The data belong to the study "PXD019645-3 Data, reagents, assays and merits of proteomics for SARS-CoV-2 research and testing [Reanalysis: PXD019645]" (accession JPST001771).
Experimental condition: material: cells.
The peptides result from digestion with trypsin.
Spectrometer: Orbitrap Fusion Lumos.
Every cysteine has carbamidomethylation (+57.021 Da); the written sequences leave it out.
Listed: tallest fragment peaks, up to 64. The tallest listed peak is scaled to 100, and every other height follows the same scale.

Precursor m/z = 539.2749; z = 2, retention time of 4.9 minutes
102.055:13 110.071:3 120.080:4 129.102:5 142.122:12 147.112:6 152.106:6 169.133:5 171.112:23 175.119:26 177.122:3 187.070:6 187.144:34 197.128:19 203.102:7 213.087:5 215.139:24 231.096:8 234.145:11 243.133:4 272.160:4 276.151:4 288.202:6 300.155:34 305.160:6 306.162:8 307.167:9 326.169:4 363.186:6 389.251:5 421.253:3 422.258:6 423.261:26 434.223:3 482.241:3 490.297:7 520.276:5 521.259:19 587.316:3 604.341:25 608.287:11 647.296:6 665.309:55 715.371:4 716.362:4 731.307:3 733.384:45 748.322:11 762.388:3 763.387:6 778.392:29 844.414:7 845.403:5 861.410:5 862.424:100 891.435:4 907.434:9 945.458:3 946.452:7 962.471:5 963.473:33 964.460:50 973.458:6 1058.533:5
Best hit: LGELGSSAESK
How sure: high, 99%
Modifications: none; Formula: C44H76N12O19; Monoisotopic mass: 1076.5350 Da; Intensity explained: 35%; Bond coverage: 10 of 10; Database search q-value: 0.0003; Observed mass: 1076.535 Da; Order not shown by the fragments: none
Marked peaks:
102.055 → imm(E)
129.102 → y1-H2O
147.112 → y1
171.112 → b2
234.145 → y2
272.160 → a3
300.155 → b3
363.186 → y3
434.223 → y4
521.259 → y5
608.287 → y6
647.296 → y7-H2O
665.309 → y7
778.392 → y8
907.434 → y9
946.452 → y10-H2O
964.460 → y10